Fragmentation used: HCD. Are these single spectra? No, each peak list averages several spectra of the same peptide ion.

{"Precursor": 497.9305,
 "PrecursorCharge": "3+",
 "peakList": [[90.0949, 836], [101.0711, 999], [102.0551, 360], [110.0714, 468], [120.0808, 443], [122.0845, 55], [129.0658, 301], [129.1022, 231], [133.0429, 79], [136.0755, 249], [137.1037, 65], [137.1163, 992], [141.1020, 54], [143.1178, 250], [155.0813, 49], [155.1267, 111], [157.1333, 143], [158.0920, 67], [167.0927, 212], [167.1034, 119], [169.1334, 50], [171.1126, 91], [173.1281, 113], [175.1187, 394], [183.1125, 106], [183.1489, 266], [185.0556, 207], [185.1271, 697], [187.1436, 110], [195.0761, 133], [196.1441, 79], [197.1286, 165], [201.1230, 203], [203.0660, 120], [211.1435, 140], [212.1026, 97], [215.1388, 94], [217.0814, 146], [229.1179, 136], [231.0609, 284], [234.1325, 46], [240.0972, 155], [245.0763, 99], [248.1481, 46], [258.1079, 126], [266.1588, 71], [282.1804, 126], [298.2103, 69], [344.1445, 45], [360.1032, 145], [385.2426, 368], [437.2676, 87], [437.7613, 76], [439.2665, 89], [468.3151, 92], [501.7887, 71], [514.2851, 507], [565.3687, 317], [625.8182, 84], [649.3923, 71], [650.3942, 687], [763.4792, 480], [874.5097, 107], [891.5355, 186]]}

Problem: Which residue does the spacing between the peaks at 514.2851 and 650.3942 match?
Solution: gap=136.1091; residue=lysine (K) with a heavy SILAC label; residue mass=136.1092

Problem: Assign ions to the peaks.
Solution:
- 185.1271: y1
- 298.2103: y2
- 385.2426: y3
- 514.2851: y4
- 650.3942: y5
- 763.4792: y6
- 891.5355: y7
- 625.8182: y10^2
- 129.0658: b2
- 874.5097: y7-17
- 437.2676: y7-18^2
- 437.7613: y7-17^2
- 501.7887: y8-18^2
- 101.0711: a2
- 344.1445: internal LDD
- 360.1032: internal DDE
- 102.0551: imm. E

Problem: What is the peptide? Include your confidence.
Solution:
#1 GALDDEQLK(+8)ESIR(+10) (very high, 99%)